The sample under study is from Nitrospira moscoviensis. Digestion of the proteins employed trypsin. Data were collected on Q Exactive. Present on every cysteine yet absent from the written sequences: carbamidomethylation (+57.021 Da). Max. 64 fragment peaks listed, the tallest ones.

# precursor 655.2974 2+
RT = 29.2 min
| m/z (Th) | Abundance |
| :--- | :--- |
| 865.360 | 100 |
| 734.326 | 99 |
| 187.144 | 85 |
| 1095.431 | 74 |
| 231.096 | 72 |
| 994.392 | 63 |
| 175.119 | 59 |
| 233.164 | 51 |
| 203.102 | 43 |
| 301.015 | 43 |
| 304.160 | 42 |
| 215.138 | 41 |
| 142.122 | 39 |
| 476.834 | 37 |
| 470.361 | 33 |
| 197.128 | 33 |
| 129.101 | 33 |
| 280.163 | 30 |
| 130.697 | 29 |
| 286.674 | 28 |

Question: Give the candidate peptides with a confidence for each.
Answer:
#1 LTTEMAETEER (confidence 99%)

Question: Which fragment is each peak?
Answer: 175.12 is y(1); 304.16 is y(2); 734.33 is y(6); 865.36 is y(7); 215.14 is b(2); 197.13 is b(2)-H2O; 187.14 is a(2); 203.10 is internal TT; 231.10 is internal TE

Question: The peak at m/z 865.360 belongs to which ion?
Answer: For m/z 865.360, the assignment is y(7): the last 7 residues (MAETEER), charge 1+.

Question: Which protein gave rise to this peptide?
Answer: histidine kinase (NITMOv2_2503, A0A0K2GD94), residues 428 to 438.

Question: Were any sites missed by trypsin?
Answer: No missed sites.

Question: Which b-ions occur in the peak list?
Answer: b2.